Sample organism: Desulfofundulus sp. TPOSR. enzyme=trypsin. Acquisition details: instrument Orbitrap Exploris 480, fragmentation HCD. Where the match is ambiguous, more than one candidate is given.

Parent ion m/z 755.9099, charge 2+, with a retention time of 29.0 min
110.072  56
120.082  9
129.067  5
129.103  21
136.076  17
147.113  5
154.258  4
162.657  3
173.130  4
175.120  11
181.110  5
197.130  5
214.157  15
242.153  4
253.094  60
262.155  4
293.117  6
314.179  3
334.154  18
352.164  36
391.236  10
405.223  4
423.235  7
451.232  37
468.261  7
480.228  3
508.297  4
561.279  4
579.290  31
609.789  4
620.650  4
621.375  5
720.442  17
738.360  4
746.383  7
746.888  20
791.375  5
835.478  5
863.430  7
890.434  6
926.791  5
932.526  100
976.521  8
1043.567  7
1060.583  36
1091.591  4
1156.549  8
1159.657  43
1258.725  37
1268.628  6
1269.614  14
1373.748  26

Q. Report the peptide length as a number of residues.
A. Residues: 13.

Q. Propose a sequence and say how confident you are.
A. HDVVQPDVLFVSR 99%

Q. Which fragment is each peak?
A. 175.120 = y1 | 262.155 = y2 | 508.297 = y4 | 621.375 = y5 | 720.442 = y6 | 835.478 = y7 | 932.526 = y8 | 1060.583 = y9 | 1159.657 = y10 | 1258.725 = y11 | 1373.748 = y12 | 253.094 = b2 | 352.164 = b3 | 451.232 = b4 | 579.290 = b5 | 791.375 = b7 | 890.434 = b8 | 1043.567 = y9-NH3 | 334.154 = b3-H2O | 561.279 = b5-H2O | 423.235 = a4 | 110.072 = H immonium | 120.082 = F immonium
Probable second peptide in the scan: QIYELTNQEPFK/2 at m/z 755.39, with 147.113 = y1 | 242.153 = b2 | 391.236 = y3 | 863.430 = y7 | 976.521 = y8 | 1268.628 = y10